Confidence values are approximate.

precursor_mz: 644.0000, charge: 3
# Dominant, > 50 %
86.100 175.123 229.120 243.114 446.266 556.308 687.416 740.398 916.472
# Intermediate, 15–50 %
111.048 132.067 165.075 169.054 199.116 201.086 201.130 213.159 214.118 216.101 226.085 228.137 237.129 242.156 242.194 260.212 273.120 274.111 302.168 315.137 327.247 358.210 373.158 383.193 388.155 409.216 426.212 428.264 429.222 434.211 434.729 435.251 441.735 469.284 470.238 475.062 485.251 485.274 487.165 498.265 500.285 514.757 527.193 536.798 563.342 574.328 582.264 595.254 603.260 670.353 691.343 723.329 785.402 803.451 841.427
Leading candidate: AGLINSGGASGENDLQDALK - very likely
Theoretical neutral mass: 1928.9439 Da
Intensity explained: 40%
Backbone bonds with an ion: 8 of 19
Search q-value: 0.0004
Residues the ladder does not order: A1-L3, I4-N5, A9-E12, N13-D14, D17-K20
Peak identities:
y4: 446.27
y5: 574.33
y6: 687.42
y8: 916.47
b3: 242.16
b5: 469.28
b6: 556.31
b8: 670.35
y2-H2O: 242.19
y4-H2O: 428.26
y4-NH3: 429.22
y7-NH3: 785.40
y9-NH3++: 514.76
internal GAS: 216.10
internal SGGA: 273.12
internal SGE: 274.11
internal QDA: 315.14
internal SGEN: 388.16
imm. L/I: 86.10

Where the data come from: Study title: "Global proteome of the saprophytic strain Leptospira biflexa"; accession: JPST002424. The study catalogues the global proteome of the saprophytic spirochete Leptospira biflexa serovar Patoc strain Patoc 1 (Paris). It compares the proteome with that of pathogenic Leptospira interrogans by orthology analysis. The runs are gel sections of SDS-PAGE lanes of L. biflexa protein samples. Leptospira biflexa cell proteins separated by SDS-PAGE; lanes cut into sections, in-gel digested, analysed by LC-MS/MS on a Q Exactive. Sample details: organism: Leptospira biflexa; strain: serovar Patoc strain Patoc 1 (Paris); fraction: gel section 9. Enzyme: trypsin. What were the spectra measured on? Q Exactive.